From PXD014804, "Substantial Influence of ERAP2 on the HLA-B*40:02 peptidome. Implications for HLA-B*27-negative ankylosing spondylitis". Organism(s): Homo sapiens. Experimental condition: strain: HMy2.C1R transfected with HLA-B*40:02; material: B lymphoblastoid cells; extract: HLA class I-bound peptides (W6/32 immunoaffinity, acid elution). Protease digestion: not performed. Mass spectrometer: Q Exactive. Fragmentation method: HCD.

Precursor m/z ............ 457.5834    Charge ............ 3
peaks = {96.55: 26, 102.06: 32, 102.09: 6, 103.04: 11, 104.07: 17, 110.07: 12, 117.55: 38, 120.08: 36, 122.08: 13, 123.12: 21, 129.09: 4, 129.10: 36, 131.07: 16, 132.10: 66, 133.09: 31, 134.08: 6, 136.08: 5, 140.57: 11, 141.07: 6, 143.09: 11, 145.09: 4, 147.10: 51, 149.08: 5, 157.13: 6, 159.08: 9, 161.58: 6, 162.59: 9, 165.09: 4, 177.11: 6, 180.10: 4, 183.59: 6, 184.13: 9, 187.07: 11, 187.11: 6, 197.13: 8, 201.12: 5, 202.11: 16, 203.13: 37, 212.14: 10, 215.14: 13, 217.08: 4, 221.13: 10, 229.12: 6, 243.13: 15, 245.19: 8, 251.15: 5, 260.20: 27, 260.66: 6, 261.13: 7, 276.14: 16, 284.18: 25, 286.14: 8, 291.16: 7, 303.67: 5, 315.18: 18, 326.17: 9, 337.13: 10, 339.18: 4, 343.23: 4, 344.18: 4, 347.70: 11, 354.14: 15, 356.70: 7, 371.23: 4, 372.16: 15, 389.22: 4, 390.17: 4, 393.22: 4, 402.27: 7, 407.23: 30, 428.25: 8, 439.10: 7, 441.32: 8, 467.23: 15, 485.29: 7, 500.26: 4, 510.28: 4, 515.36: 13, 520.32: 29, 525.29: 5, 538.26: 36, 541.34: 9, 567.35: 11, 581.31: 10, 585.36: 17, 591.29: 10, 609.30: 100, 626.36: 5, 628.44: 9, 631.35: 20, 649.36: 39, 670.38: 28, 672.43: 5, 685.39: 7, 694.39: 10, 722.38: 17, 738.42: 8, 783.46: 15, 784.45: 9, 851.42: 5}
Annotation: 132.10 -> y1+, 260.20 -> y2+, 407.23 -> y3+, 520.32 -> y4+, 260.66 -> y4++, 649.36 -> y5+, 217.08 -> b2+, 354.14 -> b3+, 467.23 -> b4+, 538.26 -> b5+, 609.30 -> b6+, 722.38 -> b7+, 851.42 -> b8+, 343.23 -> y3-CH4SO+, 389.22 -> y3-H2O+, 585.36 -> y5-CH4SO+, 631.35 -> y5-H2O+, 591.29 -> b6-H2O+, 581.31 -> a6+, 694.39 -> a7+, 372.16 -> int(EIM[Oxidation]-H2O), 390.17 -> int(EIM[Oxidation]), 393.22 -> int(HLAA), 102.06 -> imm E, 110.07 -> imm H
Putative peptide: SEHLAAIEIM[Oxidation]KL [confident, 99%]
PTMs: oxidation on M10
Elemental formula: C60H103N15O19S
Monoisotopic mass: 1369.7275 Da
Mass error: +0.6 ppm
Explained intensity: 38%
Bonds covered: 10 of 11
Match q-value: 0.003
Measured neutral mass: 1369.728 Da
Residues the ladder does not order: S1-E2